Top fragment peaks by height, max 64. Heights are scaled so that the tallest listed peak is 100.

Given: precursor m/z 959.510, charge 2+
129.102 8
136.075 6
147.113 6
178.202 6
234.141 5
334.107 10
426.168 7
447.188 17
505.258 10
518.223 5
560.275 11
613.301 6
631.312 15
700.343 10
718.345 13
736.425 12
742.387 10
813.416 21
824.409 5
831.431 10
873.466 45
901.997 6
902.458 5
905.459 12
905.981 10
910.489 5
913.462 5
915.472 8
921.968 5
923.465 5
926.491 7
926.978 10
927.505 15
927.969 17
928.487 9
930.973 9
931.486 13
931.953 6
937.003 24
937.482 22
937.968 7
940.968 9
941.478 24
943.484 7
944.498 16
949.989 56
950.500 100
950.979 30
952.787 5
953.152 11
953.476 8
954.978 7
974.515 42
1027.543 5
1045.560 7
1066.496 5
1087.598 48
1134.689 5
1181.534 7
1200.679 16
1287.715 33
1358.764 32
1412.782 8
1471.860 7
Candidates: {"DSMLLASILTPSVEADKK": 0.99}
Molecular formula: C83H144N20O29S
Theoretical neutral mass: 1917.0129 Da
Cleavages seen: 10 of 17
Residues the ladder does not order: S2-M3, P11-K17
Explained peaks:
129.102 8 y_1-H2O
136.075 6 ?
147.113 6 y_1
178.202 6 ?
234.141 5 ?
334.107 10 b_3
426.168 7 ?
447.188 17 b_4
505.258 10 ?
518.223 5 ?
560.275 11 b_5
613.301 6 b_6-H2O
631.312 15 b_6
700.343 10 ?
718.345 13 b_7
736.425 12 y_14(2+)
742.387 10 ?
813.416 21 b_8-H2O
824.409 5 ?
831.431 10 b_8
873.466 45 y_8
901.997 6 y_17(2+)
902.458 5 ?
905.459 12 ?
905.981 10 ?
910.489 5 ?
913.462 5 ?
915.472 8 ?
921.968 5 ?
923.465 5 ?
926.491 7 b_9-H2O
926.978 10 ?
927.505 15 ?
927.969 17 ?
928.487 9 ?
930.973 9 ?
931.486 13 ?
931.953 6 ?
937.003 24 ?
937.482 22 ?
937.968 7 ?
940.968 9 ?
941.478 24 ?
943.484 7 ?
944.498 16 ?
949.989 56 ?
950.500 100 precursor-H2O(2+)
950.979 30 ?
952.787 5 ?
953.152 11 ?
953.476 8 ?
954.978 7 ?
974.515 42 y_9
1027.543 5 b_10-H2O
1045.560 7 b_10
1066.496 5 ?
1087.598 48 y_10
1134.689 5 ?
1181.534 7 ?
1200.679 16 y_11
1287.715 33 y_12
1358.764 32 y_13
1412.782 8 ?
1471.860 7 ?

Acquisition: Sample details: run type: standard. The fragments were produced by HCD. The peptides are synthetic standards.